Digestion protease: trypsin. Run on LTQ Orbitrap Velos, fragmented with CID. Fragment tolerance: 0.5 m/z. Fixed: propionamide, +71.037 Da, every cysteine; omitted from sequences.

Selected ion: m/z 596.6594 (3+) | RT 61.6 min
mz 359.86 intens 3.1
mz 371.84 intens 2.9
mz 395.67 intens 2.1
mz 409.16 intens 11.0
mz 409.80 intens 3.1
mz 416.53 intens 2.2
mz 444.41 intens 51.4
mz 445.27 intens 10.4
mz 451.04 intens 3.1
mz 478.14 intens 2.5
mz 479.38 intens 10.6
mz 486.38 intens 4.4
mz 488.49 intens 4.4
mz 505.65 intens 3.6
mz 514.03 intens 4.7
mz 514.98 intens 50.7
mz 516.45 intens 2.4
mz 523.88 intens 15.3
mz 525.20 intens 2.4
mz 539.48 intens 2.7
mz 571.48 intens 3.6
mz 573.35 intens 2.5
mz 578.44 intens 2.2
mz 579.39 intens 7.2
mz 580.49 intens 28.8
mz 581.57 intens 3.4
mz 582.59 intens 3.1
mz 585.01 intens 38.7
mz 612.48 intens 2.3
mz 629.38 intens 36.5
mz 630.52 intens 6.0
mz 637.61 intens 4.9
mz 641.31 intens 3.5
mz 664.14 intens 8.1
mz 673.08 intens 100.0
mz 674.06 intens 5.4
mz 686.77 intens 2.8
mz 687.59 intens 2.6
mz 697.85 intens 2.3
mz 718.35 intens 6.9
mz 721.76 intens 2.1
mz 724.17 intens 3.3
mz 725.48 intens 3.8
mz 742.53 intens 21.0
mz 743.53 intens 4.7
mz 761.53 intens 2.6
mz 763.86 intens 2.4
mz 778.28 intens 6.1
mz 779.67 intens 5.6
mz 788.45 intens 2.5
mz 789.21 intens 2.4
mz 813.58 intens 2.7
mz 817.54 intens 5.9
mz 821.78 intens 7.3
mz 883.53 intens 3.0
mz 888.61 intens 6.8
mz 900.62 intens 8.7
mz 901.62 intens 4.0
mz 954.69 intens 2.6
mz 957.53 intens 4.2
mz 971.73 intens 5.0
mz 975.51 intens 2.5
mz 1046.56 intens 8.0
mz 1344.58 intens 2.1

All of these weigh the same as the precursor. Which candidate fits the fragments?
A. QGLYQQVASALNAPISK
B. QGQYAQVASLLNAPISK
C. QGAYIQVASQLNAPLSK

A. Matched b and y ions stand at 17 for A, 7 for B and 9 for C.

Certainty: 99%
Peak labels:
- 409.16: b7 2+
- 444.41: y4
- 445.27: y4 13C
- 451.04: y9 2+
- 479.38: b9-H2O 2+
- 486.38: y10 2+
- 488.49: b9 2+
- 514.98: b10-H2O 2+
- 523.88: b10 2+
- 573.35: b5-NH3
- 580.49: b11 2+
- 629.38: y6
- 630.52: y6 13C
- 637.61: b12 2+
- 664.14: y13 2+ or b13-H2O 2+
- 673.08: b13 2+
- 718.35: b6
- 725.48: y7-NH3
- 742.53: y7
- 743.53: y7 13C
- 813.58: y8
- 817.54: b7
- 888.61: b8
- 900.62: y9
- 901.62: y9 13C
- 971.73: y10
- 975.51: b9
- 1046.56: b10